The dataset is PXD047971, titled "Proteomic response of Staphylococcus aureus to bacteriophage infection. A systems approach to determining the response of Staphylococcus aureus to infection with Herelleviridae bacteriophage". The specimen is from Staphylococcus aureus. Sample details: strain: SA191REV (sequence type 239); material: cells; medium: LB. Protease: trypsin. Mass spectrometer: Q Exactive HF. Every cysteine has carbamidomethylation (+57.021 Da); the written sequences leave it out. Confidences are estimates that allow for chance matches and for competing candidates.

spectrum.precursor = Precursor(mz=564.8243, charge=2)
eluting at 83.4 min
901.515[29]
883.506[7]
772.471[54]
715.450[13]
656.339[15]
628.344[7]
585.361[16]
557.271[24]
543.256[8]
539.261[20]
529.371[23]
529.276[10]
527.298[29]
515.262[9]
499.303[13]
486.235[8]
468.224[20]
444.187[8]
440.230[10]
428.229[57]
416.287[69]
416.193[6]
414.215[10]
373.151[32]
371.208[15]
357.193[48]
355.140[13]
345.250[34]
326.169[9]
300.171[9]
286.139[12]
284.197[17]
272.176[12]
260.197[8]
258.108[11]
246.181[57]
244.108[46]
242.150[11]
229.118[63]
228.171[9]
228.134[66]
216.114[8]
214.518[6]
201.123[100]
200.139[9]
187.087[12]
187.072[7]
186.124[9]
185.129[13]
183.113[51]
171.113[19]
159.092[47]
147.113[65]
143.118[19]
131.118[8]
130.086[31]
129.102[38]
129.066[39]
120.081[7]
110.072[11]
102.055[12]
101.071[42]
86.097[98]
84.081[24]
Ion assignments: y(1) (147.113), y(2) (246.181), y(3) (345.250), y(4) (416.287), y(5) (529.371), y(6) (715.450), y(7) (772.471), y(8) (901.515), b(2) (129.066), b(3) (228.134), y(1)-H2O (129.102), y(1)-NH3 (130.086), y(2)-H2O (228.171), y(8)-H2O (883.506), a(2) (101.071), a(3) (200.139), internal-AV-CO (143.118), internal-AV (171.113), internal-IA (185.129), internal-EG (187.072), internal-VE-CO (201.123), internal-GW-CO (216.114), internal-VE (229.118), internal-GW (244.108), internal-WI-CO (272.176), internal-IAV (284.197), internal-VEG (286.139), internal-WI (300.171), internal-EGW-H2O (355.140), internal-GWI (357.193), internal-WIA (371.208), internal-EGW (373.151), internal-GWIA (428.229), internal-EGWI (486.235), K-NH3 immonium (84.081), L/I immonium (86.097), E immonium (102.055), W immonium (159.092)
Top hit: GAVEGWIAVVK
Certainty: very high, 99%
Modifications: none
Elemental formula: C53H85N13O14
Theoretical neutral mass: 1127.6339 Da
Share of listed intensity explained: 78%
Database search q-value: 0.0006
Taxon: Staphylococcus aureus
Precursor neutral mass: 1127.634 Da